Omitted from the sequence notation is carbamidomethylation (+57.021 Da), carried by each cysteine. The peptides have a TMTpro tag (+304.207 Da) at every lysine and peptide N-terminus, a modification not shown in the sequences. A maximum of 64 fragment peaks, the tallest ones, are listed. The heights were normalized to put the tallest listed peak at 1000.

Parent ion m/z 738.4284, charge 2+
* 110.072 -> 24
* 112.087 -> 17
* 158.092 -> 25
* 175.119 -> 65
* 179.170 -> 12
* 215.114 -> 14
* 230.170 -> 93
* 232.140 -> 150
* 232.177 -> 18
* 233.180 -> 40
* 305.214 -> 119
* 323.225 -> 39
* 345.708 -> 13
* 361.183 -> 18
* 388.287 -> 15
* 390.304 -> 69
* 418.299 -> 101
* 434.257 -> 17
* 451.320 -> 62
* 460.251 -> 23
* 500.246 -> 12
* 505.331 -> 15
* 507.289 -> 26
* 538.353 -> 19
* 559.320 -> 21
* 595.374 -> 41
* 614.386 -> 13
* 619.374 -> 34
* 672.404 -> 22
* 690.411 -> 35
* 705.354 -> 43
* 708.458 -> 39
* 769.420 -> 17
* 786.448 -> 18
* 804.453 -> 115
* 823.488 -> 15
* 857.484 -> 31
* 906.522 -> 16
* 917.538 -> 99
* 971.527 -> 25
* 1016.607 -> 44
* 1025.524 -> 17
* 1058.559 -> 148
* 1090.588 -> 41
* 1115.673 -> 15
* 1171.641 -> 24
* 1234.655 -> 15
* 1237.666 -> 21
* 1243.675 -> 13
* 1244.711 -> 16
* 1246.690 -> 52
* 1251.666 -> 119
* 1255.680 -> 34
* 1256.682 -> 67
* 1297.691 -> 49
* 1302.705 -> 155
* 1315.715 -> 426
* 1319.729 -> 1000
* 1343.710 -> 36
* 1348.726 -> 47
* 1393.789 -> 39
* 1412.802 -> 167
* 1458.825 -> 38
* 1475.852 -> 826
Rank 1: ISNANLVVEGR
ID confidence: 0.99
PTMs: only the fixed ones | Calculated monoisotopic mass: 1474.8428 Da | Error: -0.4 ppm | Share of listed intensity explained: 42% | Bonds covered: 10 of 10 | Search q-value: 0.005 | From protein: Titin (TTN, A0A9F5I8Y1) | Position in protein: 3114-3124 | Species: Python bivittatus | Neutral mass: 1474.842 Da | Residues the ladder does not order: none
Assigned peaks: 175.119 y1, 232.140 y2, 361.183 y3, 460.251 y4, 559.320 y5, 672.404 y6, 786.448 y7, 857.484 y8, 971.527 y9, 1058.559 y10, 418.299 b1, 505.331 b2, 619.374 b3, 690.411 b4, 804.453 b5, 917.538 b6, 1016.607 b7, 1115.673 b8, 1244.711 b9, 158.092 y1-NH3, 215.114 y2-NH3, 769.420 y7-NH3, 390.304 a1, 1475.852 prec, 112.087 immonium R-NH3, 305.214 tag ion

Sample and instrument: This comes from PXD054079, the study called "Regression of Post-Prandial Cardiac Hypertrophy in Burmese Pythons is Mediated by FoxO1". The analysed material came from Python bivittatus. Experimental condition: material: heart ventricle tissue; mixed: pooled feeding timepoints (TMT multiplex). Cleaved with trypsin. Instrument used: Q Exactive HF-X. Processing: isotope clusters collapsed and converted to charge 1; other peaks left as measured.